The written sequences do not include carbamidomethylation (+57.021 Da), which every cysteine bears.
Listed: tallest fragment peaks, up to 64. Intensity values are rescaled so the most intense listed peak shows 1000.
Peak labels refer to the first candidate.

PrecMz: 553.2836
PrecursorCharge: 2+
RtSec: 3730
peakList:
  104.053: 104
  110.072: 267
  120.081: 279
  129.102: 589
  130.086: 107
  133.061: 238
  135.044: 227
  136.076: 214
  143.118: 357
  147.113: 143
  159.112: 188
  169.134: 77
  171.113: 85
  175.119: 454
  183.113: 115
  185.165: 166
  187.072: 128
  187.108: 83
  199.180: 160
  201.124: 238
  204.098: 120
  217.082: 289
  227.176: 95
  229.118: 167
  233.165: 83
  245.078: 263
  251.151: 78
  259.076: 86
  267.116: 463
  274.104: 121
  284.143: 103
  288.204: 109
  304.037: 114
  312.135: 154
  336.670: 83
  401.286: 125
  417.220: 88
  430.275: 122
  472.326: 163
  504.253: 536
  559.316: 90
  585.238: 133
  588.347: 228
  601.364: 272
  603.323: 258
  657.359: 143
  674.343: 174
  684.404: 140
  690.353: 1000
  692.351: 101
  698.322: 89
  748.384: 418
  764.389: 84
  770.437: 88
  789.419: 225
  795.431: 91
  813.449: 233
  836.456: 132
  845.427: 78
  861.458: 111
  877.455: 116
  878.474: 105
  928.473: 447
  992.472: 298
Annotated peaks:
175.12 y1
928.47 y8-CH4SO
992.47 y8
601.36 y5
201.12 a2
813.45 y7-CH4SO
229.12 b2
472.33 y4
684.40 y6-CH4SO
401.29 y3
877.46 y7
288.20 y2
104.05 M immonium
Putative IDs:
#1 IDEM[Oxidation]EALIR, almost certain
Monoisotopic mass: 1104.5485 Da
Error: +3.7 ppm
Share of listed intensity explained: 23%
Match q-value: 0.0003
From protein: Ribosomal protein S1 (rpsA, A0AAI8MLW1)
Protein positions: 475-483
Taxon: Helicobacter cinaedi
Precursor neutral mass: 1104.553 Da
Order not fixed by the main ion series: E3-M4

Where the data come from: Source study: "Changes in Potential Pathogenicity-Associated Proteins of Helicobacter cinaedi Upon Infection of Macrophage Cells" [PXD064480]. This sample is of Helicobacter cinaedi CCUG 18818 = ATCC BAA-847 origin. Experimental condition: strain: ATCC BAA-847. enzyme=trypsin. Note that the instrument was Q Exactive HF.